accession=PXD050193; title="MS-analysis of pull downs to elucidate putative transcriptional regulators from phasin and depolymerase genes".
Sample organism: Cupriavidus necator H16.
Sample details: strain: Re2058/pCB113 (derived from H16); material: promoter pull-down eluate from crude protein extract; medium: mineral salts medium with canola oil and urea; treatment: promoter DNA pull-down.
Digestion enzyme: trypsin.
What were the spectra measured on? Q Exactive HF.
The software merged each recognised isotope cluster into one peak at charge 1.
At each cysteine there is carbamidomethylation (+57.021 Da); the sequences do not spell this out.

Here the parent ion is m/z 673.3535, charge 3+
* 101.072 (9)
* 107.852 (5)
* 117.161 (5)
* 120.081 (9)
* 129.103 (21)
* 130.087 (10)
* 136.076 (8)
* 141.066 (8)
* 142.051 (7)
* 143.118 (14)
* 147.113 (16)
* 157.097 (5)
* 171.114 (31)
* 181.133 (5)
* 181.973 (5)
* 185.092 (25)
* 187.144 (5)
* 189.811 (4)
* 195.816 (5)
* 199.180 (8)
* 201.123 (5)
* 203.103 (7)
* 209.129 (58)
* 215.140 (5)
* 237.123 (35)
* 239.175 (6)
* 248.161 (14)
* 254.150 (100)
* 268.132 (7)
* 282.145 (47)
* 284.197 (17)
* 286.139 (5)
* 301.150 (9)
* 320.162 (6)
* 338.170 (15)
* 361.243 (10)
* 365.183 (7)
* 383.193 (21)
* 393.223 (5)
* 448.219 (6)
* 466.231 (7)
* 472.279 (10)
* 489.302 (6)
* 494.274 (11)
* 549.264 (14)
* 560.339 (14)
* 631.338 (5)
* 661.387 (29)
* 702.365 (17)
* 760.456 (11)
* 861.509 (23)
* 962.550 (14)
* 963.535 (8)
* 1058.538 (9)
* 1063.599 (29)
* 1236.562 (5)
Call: VAIITGGGSGFGEGIAHTFAR
Probability: 0.90
Monoisotopic mass: 2017.0381 Da
Mass error: +0.3 ppm
Bonds covered: 7 of 20
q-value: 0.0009
Protein's organism: Cupriavidus necator
Neutral mass: 2017.039 Da
Fragment annotation: imm F 120.081; a2 143.118; b2 171.114; b3 284.197; y3 393.223; y4 494.274; y5 631.338; y6 702.365; y10 1058.538